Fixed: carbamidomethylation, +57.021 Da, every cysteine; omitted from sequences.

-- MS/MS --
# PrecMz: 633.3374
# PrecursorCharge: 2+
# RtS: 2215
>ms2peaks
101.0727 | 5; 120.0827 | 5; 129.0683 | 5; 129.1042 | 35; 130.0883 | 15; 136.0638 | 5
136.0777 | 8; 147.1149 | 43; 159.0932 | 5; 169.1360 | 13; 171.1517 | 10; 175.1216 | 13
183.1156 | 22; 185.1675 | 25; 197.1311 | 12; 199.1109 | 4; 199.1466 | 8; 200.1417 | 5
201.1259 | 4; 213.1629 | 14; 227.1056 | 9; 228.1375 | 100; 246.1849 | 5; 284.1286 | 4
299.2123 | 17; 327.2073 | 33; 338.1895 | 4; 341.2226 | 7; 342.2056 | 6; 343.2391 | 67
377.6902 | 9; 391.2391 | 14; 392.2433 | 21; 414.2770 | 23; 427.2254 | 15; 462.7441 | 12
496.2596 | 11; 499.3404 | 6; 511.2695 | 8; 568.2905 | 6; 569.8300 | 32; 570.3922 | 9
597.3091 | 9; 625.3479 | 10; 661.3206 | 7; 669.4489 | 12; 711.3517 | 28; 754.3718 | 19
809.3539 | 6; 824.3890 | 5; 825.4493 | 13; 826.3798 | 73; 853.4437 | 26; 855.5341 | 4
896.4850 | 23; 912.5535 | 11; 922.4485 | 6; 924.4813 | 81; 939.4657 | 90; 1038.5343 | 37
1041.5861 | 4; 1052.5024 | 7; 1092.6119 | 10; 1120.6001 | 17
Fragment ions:
175.1216,y1
338.1895,y2
496.2596,y4
597.3091,y5
711.3517,y6
826.3798,y7
939.4657,y8
1038.5343,y9
129.0683,b2
228.1375,b3
327.2073,b4
809.3539,y7-NH3
922.4485,y8-NH3
101.0727,a2
200.1417,a3
299.2123,a4
136.0777,immonium Y
Possible peptides:
1. GAVVIDNTSAYR	99%
Explained intensity: 38%
Bond coverage: 9 of 11
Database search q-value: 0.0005
Protein: Aspartate-semialdehyde dehydrogenase (asd, A0AAW8R7L7)
Location: 89-100
Protein's organism: Carnobacterium divergens
Observed mass: 1264.660 Da
Order taken from the database: G1-A2, S9-A10
Probably mixed in: GAPEGWVAPVKR (2+, m/z 633.86): y4 499.3404, y6 669.4489, y7 855.5341, y8 912.5535

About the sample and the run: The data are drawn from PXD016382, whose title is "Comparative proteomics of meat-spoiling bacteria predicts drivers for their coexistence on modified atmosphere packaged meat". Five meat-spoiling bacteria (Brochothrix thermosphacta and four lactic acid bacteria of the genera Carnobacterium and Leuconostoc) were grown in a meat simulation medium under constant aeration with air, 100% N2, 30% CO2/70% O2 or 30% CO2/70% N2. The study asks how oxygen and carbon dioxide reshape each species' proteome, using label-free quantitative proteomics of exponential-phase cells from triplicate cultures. Sample details: material: bacterial cells; medium: meat simulation medium; time: exponential growth phase. The protein sample was treated with trypsin for digestion. Spectra were recorded on Q Exactive HF-X using HCD fragmentation.